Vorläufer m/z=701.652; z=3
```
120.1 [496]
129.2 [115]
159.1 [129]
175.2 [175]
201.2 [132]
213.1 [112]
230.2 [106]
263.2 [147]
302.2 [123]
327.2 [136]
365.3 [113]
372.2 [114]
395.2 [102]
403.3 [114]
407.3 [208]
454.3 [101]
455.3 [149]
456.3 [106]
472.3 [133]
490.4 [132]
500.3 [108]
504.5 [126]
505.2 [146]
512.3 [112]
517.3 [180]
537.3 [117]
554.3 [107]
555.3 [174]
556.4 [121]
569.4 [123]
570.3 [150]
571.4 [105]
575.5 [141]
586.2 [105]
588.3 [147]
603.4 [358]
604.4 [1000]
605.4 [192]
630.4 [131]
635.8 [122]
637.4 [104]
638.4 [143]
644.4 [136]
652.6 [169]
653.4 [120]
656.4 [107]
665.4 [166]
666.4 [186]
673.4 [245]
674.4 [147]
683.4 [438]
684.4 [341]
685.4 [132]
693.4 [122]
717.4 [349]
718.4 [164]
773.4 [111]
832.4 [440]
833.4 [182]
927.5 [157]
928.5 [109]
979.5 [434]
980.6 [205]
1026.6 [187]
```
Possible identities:
- GTGGVDTAAT(+79.97)GGVFDISNLDR (95%)
Chemical formula: C84H136N25O36P; Share of listed intensity explained: 46%; Species: Homo sapiens; Observed mass: 2101.934 Da; Order taken from the database: G1-T2, G3-V5, D6-T7, A8-V13, L19-D20
Peaks accounted for: y5+ at 604.4; immonium F at 120.1; y7+ at 832.4; y8+ at 979.5; y6+ at 717.4; b10-H3PO4++ at 407.3; y8+ M+1 at 980.6; y5+ M+1 at 605.4; y7+ M+1 at 833.4; y4+ at 517.3; y1+ at 175.2; y6+ M+1 at 718.4; b12-H3PO4+ at 927.5; b7-H2O+ at 570.3; b7+ at 588.3; y12-H3PO4++ at 638.4; y8++ at 490.4; b2+ at 159.1; b5+ at 372.2; y3+ at 403.3; b12-H3PO4+ M+1 at 928.5; y4-NH3+ at 500.3

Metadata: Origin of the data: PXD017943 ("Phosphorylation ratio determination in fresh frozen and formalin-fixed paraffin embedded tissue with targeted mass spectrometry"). The sample analysed here came from Homo sapiens. Sample details: material: fresh frozen brain tissue; clinical group: normal brain. Instrument | Orbitrap Fusion Lumos. Low-resolution MS/MS; allow 0.5 m/z on fragment masses.